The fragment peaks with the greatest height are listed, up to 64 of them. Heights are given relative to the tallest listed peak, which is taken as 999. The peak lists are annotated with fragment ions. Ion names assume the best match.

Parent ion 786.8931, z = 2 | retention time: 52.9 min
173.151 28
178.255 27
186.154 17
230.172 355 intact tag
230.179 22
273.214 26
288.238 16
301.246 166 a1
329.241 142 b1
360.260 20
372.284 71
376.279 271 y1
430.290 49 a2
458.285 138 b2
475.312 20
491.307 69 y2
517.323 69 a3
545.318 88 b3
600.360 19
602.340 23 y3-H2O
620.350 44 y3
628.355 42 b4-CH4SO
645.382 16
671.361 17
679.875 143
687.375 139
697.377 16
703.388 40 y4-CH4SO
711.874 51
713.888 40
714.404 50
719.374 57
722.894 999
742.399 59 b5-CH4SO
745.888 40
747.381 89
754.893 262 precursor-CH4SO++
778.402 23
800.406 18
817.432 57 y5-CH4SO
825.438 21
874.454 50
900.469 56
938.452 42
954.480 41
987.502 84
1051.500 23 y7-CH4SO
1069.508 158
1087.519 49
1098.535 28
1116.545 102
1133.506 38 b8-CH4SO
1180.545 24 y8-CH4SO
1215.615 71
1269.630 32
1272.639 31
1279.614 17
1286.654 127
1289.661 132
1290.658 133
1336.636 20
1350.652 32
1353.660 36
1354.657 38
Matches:
#1 (tmt)-VESM(ox)NM(ox)EDK(tmt) | almost certain, 99%
Modified residues: a TMT 6/10/11-plex tag on the N-terminus, oxidation on M4, oxidation on M6 and a TMT 6/10/11-plex tag on K9
Error: +8.9 ppm
Intensity explained: 38%
Bond coverage: 6 of 8
Protein match: Transcription termination/antitermination protein NusG (nusG, B8G1U9)

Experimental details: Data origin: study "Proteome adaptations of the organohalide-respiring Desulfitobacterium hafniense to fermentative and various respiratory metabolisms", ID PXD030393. The sample was obtained from Desulfitobacterium hafniense DCB-2. The proteins underwent trypsin digestion. The mass spectrometer used was Orbitrap Fusion Lumos, with HCD as the fragmentation method.